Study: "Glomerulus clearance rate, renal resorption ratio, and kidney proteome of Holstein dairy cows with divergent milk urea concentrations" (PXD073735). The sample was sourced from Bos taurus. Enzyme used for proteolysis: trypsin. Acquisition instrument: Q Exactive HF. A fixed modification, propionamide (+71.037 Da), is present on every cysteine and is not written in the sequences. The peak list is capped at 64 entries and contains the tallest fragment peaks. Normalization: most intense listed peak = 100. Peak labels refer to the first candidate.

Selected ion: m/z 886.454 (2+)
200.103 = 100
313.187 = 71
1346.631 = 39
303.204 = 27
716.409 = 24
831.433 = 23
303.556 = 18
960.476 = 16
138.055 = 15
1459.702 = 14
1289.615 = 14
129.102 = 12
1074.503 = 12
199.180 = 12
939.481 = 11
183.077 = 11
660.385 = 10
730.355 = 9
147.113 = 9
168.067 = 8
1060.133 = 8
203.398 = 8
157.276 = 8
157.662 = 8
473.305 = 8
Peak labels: y1 147.113, y3 303.204, y5 473.305, y7 716.409, y8 831.433, y9 960.476, y10 1074.503, y12 1289.615, y13 1346.631, y14 1459.702, y14 2+ 730.355, b2 200.103, b3 313.187, y1-H2O 129.102, b2-NH3 183.077
Best match: AQIIGSQNEN[Deamidated]GWAVGVK, probability 0.99
Modified residues: deamidation on N10
Share of listed intensity explained: 78%
Backbone bonds with an ion: 11 of 16
Protein match: Threonine synthase like 1 (THNSL1, A0AAA9T2U9)
Protein's organism: Bos taurus
Precursor neutral mass: 1770.893 Da
Residues the ladder does not order: A1-Q2, S6-Q7, G11-W12, A13-V14, G15-V16